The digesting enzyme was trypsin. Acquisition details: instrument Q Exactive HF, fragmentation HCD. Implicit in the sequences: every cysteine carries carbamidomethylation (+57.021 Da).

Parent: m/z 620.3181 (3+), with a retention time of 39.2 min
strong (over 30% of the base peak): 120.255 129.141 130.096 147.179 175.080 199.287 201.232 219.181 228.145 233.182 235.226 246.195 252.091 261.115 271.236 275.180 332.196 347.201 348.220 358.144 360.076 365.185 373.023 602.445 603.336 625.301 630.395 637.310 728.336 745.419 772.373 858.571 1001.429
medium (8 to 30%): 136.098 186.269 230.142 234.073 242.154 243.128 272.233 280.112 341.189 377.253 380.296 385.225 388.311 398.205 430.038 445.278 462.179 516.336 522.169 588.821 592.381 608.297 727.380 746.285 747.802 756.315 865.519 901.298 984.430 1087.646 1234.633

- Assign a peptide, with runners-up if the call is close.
  LNHPYFNDLDNQIKK - high, 99%

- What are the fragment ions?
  {"516.336": "y4", "630.395": "y5", "745.419": "y6", "1234.633": "y10", "365.185": "b3", "625.301": "b5", "772.373": "b6", "1001.429": "b8", "727.380": "y6-H2O", "608.297": "b5-NH3", "984.430": "b8-NH3"}

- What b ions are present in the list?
  b3, b5, b6 and b8.

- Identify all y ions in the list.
  y4, y5, y6 and y10.